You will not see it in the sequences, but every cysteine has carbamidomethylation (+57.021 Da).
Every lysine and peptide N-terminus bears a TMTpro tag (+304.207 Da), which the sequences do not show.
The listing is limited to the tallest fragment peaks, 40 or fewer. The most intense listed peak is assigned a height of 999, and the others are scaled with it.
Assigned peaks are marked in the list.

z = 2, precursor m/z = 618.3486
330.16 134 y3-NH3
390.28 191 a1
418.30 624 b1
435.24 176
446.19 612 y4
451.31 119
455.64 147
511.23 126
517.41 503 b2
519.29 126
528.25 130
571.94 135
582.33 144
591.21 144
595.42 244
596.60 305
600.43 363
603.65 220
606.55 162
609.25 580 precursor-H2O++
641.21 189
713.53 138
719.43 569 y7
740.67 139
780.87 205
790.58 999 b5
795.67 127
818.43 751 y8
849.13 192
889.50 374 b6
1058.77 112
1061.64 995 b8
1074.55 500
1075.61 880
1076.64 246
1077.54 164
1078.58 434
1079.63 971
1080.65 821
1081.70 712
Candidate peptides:
  LVGSEVGDR, probability 0.98
Mass error: -1.3 ppm; Explained intensity: 43%; Cleavages seen: 5 of 8; Protein's organism: Homo sapiens; Precursor neutral mass: 1234.683 Da

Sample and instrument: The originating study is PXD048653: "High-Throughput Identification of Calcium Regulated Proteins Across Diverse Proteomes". Organism(s): Homo sapiens. Sample details: strain: HEK293T; material: cell lysate, soluble fraction after heating; treatment: thermal gradient 42-62 °C (PISA); fraction: 2. Digestion was done with trypsin. Run on Orbitrap Eclipse, fragmented with CID. Fragment m/z values are accurate only to about 0.5.